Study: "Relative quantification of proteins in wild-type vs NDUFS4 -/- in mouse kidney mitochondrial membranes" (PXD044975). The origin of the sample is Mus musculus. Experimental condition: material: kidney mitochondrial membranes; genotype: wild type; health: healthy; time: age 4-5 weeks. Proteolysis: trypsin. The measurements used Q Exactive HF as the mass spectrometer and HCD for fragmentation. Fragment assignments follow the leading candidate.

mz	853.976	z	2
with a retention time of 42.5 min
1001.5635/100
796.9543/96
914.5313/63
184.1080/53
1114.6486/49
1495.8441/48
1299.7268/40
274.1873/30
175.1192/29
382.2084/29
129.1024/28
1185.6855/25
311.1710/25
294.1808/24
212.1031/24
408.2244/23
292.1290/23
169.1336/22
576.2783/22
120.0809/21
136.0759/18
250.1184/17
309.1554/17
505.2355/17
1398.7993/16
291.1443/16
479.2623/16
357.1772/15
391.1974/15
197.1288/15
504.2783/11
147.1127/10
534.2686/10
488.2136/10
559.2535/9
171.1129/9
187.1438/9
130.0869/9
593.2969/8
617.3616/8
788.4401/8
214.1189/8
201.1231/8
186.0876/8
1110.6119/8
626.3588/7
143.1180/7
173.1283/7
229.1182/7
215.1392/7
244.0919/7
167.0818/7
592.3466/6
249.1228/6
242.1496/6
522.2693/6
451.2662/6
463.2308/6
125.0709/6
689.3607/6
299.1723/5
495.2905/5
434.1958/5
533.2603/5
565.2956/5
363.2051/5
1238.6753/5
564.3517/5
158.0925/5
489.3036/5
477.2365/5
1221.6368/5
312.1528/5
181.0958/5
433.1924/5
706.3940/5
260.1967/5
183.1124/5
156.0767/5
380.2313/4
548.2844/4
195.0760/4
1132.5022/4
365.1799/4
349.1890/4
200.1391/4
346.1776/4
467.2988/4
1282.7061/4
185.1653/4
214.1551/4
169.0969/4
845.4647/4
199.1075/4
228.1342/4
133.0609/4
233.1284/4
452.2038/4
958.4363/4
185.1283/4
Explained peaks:
y1	175.12
y2	274.19
y4	504.28
y5	617.36
y8	914.53
y9	1001.56
y10	1114.65
y11	1185.69
y12	1299.73
y13	1398.80
y14	1495.84
y15(2+)	796.95
b2	212.10
b3	309.16
b4	408.22
b5	522.27
b7	706.39
y1-17	158.09
y12-17	1282.71
y15-17(2+)	788.44
b2-17	195.08
b3-18	291.14
b3-17	292.13
b4-17	391.20
b5-17	505.24
b6-17	576.28
b7-17	689.36
a2	184.11
a4	380.23
precursor-17(2+)	845.46
int PV-28	169.13
int PT-28	171.11
int IS-28	173.13
int PT-18	181.10
int IS-18	183.11
int AI	185.13
int NA	186.09
int IT-28	187.14
int PV	197.13
int PT	199.11
int IS	201.12
int VN	214.12
int IT	215.14
int EV	229.12
int PPV	294.18
int NAI	299.17
int PVN	311.17
int PVNA	382.21
int PPVNA	479.26
int PVNAI	495.29
int PPVNAI	592.35
Peptide matches:
1) NPPVNAISPTVITEVR - 0.99
Intensity explained: 74% | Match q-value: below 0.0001 | Source protein: Peroxisomal bifunctional enzyme (Ehhadh, Q9DBM2) | Residues: 18-33 | Organism: Mus musculus | Measured neutral mass: 1705.937 Da | Order not shown by the fragments: P9-V11, T13-E14